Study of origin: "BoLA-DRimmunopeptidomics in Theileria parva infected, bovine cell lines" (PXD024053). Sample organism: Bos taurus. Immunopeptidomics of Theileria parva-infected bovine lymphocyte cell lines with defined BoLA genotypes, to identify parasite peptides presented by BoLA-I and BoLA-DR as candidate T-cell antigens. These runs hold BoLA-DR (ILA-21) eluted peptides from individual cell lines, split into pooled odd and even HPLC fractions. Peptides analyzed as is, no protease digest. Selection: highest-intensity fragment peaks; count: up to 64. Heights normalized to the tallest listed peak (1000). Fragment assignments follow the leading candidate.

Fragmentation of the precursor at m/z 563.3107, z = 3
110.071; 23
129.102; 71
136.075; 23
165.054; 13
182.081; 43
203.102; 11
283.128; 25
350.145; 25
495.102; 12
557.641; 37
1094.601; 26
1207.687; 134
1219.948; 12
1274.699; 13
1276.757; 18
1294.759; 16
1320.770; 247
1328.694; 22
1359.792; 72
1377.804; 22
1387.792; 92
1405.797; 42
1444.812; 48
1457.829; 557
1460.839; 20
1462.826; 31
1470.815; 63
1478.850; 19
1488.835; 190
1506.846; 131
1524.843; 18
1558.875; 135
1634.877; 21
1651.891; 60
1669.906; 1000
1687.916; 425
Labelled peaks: 182.081: y1+ +Y, 283.128: y2+ +T, 1094.601: y9+, 1207.687: y10+ +I, 1320.770: y11+ +L, 1457.829: y12+ +H, 1558.875: y13+ +T, 1405.797: b12+, 1506.846: b13+ +T, 350.145: b3-H2O+, 1274.699: b11-H2O+, 1387.792: b12-H2O+, 1488.835: b13-H2O+, 203.102: a2+, 1377.804: a12+, 1478.850: a13+, 1687.916: parent+, 110.071: H immonium, 136.075: Y immonium
Suggested sequence: ETHLIRKSRNGLTY
Est. probability: 0.99
Chemical formula: C73H122N24O22
Calculated mass: 1686.9166 Da
Precursor mass error: -3.7 ppm
Cleavages seen: 7 of 13
Protein match: alpha-1,2-Mannosidase (MAN1A1, A0AAA9RSE0)
Organism: Bos taurus
Neutral mass: 1686.910 Da